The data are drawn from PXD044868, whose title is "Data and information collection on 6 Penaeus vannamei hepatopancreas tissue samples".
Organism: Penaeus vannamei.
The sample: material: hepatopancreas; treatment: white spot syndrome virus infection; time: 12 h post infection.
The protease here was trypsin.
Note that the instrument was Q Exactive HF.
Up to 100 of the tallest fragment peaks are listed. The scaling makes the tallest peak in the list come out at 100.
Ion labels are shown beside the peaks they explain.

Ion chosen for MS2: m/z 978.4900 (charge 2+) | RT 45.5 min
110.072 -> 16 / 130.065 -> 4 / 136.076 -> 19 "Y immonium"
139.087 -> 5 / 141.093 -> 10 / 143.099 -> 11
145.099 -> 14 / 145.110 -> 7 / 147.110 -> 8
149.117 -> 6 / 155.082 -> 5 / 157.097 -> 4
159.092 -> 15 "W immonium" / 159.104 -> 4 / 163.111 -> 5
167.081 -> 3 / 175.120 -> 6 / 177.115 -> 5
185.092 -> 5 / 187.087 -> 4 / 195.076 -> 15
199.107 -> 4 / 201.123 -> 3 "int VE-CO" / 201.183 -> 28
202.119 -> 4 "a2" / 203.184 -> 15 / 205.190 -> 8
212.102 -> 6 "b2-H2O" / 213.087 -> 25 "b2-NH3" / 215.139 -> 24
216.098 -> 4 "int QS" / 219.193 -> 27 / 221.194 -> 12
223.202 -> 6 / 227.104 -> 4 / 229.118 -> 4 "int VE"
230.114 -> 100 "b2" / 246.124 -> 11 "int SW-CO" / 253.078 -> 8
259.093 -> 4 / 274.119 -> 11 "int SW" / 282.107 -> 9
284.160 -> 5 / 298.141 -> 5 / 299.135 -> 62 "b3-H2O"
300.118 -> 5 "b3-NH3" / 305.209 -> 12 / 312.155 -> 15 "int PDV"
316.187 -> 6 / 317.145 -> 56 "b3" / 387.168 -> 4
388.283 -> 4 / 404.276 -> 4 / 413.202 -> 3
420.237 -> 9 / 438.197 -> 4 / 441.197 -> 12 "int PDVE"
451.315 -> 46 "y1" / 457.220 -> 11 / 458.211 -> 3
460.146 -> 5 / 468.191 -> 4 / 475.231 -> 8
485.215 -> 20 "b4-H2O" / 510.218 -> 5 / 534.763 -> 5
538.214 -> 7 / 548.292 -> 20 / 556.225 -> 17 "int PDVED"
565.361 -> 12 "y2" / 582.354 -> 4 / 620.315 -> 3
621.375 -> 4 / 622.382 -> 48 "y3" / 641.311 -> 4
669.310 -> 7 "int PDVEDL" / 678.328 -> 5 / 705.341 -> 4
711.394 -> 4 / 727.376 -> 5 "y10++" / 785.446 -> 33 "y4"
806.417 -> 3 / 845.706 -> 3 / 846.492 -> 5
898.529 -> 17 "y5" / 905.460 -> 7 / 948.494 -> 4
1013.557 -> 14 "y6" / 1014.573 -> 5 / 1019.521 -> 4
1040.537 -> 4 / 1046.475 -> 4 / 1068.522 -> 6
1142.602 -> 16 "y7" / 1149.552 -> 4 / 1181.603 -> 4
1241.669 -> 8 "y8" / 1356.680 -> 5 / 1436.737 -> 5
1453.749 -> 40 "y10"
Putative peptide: TQSWPDVEDLYGNK(+304.21) (99%)
Theoretical neutral mass: 1954.9579 Da
Precursor mass error: +3.8 ppm
Explained intensity: 56%
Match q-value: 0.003